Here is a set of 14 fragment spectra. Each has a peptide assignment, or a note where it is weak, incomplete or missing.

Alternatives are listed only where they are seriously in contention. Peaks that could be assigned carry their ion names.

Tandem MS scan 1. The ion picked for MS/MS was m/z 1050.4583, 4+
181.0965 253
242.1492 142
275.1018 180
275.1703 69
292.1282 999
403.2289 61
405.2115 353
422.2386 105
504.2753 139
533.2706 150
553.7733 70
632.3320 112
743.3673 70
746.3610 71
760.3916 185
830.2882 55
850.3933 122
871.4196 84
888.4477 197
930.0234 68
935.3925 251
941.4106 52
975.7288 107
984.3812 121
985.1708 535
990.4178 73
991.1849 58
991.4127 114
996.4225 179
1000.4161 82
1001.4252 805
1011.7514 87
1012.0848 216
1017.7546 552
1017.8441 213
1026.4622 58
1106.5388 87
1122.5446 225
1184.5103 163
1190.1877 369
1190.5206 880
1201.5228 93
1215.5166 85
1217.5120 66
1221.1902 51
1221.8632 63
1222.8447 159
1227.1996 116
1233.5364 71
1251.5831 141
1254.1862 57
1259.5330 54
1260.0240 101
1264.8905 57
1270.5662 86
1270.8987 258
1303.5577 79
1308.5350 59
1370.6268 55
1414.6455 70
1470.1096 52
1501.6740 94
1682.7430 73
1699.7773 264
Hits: unknown

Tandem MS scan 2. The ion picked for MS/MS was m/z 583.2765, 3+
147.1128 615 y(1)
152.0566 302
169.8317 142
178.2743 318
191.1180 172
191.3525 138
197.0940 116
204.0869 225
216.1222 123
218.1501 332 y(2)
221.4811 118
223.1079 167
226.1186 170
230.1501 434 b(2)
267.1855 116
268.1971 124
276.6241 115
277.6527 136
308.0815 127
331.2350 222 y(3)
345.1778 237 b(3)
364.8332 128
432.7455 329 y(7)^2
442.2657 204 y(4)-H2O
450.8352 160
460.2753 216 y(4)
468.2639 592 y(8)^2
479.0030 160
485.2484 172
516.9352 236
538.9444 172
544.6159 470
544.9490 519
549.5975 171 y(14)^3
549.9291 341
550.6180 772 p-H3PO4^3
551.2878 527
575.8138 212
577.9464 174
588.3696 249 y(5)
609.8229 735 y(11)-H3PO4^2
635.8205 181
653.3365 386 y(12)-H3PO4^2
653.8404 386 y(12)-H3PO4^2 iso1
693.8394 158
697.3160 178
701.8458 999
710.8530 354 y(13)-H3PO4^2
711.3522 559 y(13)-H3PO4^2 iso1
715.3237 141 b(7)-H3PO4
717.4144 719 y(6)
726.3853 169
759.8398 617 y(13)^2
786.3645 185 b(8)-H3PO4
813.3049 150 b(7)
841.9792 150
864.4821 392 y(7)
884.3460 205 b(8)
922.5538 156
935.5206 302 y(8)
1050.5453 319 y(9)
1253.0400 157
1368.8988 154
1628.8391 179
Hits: {"TKDSS(ph)VDAFEKELAK": "85%", "TKDS(ph)SVDAFEKELAK": "15%"}
Calculated monoisotopic mass: 1746.8077 Da

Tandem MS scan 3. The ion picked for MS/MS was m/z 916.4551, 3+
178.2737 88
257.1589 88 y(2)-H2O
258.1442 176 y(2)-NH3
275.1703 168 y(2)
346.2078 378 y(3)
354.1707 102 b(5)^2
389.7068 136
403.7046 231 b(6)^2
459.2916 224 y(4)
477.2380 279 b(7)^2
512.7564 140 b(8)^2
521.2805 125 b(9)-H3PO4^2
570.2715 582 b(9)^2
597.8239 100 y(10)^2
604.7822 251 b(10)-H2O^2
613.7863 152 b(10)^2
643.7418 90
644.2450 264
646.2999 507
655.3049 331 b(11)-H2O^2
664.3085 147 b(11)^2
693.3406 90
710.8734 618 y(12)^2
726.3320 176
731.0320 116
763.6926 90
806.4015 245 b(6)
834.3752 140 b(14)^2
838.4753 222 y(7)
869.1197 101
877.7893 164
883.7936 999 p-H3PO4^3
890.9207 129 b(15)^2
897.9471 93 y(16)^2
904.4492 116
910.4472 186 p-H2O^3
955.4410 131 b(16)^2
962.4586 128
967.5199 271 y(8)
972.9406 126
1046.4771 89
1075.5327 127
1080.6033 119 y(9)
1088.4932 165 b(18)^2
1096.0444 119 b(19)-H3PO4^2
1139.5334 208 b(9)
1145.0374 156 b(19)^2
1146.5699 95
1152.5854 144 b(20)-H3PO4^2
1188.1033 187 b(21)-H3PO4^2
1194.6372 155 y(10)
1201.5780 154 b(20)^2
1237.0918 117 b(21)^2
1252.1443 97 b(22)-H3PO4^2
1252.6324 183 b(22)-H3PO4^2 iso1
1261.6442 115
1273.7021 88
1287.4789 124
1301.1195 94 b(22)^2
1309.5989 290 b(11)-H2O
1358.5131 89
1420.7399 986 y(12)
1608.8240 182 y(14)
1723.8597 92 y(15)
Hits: {"RRS(ph)QVVFADSTPENIEHEIIAQK": "99%"}
Calculated monoisotopic mass: 2746.3440 Da

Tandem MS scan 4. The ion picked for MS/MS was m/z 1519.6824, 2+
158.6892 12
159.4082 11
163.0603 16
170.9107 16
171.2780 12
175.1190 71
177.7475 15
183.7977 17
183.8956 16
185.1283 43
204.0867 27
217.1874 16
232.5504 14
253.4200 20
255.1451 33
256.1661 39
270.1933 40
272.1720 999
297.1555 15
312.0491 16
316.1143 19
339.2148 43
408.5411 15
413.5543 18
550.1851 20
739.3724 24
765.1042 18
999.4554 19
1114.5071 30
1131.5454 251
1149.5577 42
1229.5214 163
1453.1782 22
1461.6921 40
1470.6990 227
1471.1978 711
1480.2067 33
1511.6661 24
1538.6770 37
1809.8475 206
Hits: not identified

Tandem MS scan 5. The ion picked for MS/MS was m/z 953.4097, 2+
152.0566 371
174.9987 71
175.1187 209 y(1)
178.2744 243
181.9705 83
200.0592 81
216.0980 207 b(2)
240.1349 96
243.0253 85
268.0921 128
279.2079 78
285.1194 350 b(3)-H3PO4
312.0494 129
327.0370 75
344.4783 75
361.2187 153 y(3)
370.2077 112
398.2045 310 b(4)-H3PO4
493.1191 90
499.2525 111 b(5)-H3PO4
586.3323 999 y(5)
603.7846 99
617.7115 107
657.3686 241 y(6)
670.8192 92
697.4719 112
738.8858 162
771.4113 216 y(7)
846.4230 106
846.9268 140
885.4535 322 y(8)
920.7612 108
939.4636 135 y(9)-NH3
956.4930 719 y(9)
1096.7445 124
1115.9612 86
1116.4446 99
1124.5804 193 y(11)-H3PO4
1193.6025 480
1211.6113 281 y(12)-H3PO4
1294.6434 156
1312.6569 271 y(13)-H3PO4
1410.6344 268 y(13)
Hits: {"SQS(ph)LTSS(ph)VANNAPQSVR": "85%", "SQS(ph)LTS(ph)SVANNAPQSVR": "10%", "S(ph)QSLTSS(ph)VANNAPQSVR": "5%"}
Calculated monoisotopic mass: 1904.8031 Da

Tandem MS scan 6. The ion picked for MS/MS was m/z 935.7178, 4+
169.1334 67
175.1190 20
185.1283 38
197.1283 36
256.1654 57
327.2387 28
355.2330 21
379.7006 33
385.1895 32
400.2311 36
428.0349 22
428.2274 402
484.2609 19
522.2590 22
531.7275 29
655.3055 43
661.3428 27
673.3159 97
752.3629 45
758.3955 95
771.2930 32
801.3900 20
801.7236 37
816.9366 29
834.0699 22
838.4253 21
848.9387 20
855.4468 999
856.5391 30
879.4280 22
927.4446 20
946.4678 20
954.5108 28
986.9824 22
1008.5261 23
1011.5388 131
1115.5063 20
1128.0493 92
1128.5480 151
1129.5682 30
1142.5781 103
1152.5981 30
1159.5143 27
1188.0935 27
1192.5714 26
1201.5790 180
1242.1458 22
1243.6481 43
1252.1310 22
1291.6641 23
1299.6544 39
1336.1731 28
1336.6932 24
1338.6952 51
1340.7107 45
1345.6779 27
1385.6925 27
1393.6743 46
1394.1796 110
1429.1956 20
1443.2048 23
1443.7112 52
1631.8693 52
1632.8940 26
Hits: no peptide assigned

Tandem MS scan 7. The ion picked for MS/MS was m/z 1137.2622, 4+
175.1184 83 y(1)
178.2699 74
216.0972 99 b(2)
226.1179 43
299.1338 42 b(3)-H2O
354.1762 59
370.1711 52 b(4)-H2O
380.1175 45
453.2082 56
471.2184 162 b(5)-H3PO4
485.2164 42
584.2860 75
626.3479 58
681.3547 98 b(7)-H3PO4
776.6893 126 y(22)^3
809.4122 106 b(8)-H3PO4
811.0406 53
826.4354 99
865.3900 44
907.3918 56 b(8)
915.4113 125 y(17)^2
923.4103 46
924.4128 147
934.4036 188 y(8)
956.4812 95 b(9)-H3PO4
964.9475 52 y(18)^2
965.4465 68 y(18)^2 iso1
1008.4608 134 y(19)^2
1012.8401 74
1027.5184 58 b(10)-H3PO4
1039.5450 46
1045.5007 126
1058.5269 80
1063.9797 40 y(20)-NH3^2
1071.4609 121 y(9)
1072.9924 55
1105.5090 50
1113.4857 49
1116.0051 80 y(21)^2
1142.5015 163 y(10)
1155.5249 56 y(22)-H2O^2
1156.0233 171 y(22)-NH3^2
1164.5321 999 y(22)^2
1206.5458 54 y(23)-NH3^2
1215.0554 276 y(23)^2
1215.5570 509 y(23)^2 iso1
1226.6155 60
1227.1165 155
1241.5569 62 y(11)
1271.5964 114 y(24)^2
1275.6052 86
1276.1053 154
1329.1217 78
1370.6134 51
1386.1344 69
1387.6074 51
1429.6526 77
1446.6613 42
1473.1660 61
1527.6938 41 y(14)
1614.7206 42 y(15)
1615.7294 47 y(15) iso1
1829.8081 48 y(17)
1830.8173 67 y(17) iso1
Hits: {"NTTAT(ph)PIQFADFNTSSNNLTPSQSVTNSGTQVAHGNNMEVDR": "60%", "NTT(ph)ATPIQFADFNTSSNNLTPSQSVTNSGTQVAHGNNMEVDR": "30%", "NT(ph)TATPIQFADFNTSSNNLTPSQSVTNSGTQVAHGNNMEVDR": "5%"}

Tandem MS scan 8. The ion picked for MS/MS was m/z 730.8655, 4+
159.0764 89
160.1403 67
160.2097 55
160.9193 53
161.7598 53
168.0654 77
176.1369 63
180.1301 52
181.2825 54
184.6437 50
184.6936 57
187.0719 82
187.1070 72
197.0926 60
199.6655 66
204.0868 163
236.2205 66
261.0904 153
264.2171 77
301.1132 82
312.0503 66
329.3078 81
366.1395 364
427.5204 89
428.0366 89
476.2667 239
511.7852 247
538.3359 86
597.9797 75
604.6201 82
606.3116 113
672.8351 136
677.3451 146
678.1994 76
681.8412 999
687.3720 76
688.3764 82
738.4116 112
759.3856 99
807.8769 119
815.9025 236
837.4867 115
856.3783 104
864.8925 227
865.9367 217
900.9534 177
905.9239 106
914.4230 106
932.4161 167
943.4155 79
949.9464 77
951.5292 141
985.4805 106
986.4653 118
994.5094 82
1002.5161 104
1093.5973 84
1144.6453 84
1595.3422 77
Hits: unknown

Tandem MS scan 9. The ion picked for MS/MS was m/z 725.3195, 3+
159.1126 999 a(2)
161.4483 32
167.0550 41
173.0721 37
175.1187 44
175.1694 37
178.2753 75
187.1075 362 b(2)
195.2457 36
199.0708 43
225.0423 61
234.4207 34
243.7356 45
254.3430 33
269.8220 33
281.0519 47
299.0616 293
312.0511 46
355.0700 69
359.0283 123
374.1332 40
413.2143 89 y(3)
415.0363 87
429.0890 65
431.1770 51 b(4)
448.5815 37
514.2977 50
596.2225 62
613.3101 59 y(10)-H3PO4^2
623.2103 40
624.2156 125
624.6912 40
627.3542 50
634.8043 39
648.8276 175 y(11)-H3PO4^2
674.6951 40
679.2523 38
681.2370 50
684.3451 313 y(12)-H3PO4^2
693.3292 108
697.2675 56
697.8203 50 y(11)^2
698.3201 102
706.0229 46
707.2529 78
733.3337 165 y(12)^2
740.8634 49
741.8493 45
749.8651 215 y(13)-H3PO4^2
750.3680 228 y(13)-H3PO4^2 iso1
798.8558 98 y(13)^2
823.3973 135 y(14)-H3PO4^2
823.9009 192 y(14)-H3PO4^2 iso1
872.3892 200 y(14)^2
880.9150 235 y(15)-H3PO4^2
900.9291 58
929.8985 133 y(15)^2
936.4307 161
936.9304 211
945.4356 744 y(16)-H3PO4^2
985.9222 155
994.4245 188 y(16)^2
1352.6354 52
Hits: {"SVEDFMAAMQRVS(ph)TQHEK": "65%", "SVEDFMAAMQRVST(ph)QHEK": "30%"}

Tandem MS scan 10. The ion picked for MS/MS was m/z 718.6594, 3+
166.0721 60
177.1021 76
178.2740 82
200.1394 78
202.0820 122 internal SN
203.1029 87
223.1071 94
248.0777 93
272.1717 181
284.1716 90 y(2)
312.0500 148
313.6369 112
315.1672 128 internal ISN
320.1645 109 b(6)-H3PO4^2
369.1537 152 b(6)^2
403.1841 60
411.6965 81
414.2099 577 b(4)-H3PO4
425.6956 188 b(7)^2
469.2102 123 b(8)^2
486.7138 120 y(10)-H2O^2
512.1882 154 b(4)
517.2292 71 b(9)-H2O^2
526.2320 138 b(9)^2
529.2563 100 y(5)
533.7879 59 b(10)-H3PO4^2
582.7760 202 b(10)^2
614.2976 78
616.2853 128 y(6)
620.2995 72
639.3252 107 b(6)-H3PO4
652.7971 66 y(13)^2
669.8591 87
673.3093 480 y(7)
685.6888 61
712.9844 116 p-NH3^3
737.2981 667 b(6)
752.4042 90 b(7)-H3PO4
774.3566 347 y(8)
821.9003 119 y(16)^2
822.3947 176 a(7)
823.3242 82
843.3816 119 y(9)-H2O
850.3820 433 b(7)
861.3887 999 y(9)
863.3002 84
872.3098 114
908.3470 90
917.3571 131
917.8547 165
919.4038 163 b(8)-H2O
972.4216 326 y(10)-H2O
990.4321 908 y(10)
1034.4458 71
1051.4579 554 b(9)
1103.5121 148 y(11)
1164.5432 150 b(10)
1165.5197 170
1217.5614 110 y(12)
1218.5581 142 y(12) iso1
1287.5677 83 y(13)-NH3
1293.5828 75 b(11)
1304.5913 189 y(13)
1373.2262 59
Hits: {"RSST(ph)PQISNIESTGSGGMHK": "45%", "RSS(ph)TPQISNIESTGSGGMHK": "25%", "RS(ph)STPQISNIESTGSGGMHK": "25%"}

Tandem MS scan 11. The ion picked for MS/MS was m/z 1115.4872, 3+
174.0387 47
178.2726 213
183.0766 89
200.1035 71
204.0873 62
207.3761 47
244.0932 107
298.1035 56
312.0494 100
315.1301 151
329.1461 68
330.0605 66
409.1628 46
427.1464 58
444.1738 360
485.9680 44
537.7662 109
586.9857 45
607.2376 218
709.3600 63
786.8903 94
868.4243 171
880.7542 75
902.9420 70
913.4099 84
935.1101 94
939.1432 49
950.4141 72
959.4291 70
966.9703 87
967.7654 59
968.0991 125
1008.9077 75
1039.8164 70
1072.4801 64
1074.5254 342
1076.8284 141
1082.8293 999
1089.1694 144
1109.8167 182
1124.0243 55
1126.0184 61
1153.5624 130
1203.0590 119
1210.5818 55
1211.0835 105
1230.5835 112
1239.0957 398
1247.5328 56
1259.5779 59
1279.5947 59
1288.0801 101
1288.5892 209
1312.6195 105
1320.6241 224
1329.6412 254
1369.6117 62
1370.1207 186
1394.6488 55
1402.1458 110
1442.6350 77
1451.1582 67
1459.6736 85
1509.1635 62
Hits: not identified

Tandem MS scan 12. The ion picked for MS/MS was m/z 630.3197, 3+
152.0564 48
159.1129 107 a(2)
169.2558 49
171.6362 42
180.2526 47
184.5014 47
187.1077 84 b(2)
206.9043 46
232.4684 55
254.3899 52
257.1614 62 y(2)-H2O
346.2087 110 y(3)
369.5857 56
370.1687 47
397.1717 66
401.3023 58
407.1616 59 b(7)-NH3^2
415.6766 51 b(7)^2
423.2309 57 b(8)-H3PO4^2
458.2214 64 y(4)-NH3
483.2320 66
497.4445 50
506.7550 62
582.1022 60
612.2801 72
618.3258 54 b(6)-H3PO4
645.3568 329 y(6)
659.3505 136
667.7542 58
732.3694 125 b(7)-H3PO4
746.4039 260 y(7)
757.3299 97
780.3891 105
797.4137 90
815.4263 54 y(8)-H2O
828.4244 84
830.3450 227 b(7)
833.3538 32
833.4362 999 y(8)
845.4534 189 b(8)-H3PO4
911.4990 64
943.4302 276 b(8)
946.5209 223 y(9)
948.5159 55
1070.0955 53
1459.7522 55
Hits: {"SVKS(ph)AYNLLSTGLEAQK": "90%", "S(ph)VKSAYNLLSTGLEAQK": "5%"}
Calculated monoisotopic mass: 1887.9343 Da

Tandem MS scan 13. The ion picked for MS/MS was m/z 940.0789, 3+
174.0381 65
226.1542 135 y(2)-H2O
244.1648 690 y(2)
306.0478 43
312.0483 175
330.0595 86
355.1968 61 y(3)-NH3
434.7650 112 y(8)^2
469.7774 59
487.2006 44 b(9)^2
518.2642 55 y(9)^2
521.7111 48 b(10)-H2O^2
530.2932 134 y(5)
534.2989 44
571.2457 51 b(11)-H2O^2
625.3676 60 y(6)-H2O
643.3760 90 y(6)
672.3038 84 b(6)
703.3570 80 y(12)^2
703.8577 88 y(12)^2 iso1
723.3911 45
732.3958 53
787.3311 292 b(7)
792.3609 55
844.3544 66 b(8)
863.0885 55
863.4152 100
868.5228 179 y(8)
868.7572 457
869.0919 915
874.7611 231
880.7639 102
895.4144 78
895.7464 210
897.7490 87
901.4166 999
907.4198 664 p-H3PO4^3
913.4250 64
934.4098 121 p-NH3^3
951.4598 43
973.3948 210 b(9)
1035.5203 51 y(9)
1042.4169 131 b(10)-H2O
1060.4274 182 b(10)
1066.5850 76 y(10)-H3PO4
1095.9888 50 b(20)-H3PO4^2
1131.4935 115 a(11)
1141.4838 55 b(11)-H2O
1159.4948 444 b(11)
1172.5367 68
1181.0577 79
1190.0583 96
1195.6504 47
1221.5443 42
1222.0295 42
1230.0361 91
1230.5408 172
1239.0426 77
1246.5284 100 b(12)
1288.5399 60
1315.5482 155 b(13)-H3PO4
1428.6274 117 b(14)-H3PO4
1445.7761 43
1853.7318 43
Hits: {"RANSNEDGESVSS(ph)IQES(ph)PKISAQPK": "95%"}
Calculated monoisotopic mass: 2817.2219 Da

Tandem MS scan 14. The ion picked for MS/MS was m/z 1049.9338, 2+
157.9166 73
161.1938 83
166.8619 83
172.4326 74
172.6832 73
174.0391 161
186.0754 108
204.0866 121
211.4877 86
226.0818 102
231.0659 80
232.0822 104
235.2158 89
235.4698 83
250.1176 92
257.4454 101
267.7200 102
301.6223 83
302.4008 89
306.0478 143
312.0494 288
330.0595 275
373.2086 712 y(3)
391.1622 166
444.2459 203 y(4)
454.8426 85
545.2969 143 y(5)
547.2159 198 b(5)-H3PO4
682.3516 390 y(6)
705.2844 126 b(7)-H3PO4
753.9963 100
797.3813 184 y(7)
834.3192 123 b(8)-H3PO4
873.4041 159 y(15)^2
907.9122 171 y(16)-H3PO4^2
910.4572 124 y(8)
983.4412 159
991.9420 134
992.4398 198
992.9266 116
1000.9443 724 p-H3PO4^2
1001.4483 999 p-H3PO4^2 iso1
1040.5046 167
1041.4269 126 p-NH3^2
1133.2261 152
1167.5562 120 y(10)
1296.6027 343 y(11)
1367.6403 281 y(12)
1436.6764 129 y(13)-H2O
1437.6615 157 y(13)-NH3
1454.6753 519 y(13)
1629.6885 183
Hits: {"GES(ph)YQSAEQEIDHTAPEK": "98%"}
Calculated monoisotopic mass: 2097.8528 Da

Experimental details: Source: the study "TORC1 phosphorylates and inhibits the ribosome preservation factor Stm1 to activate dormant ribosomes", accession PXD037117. Species in the dataset: Saccharomyces cerevisiae and Homo sapiens. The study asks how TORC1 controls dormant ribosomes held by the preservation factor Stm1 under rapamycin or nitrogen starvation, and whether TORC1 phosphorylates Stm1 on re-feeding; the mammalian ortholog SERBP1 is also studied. Instrument = Orbitrap Fusion Lumos.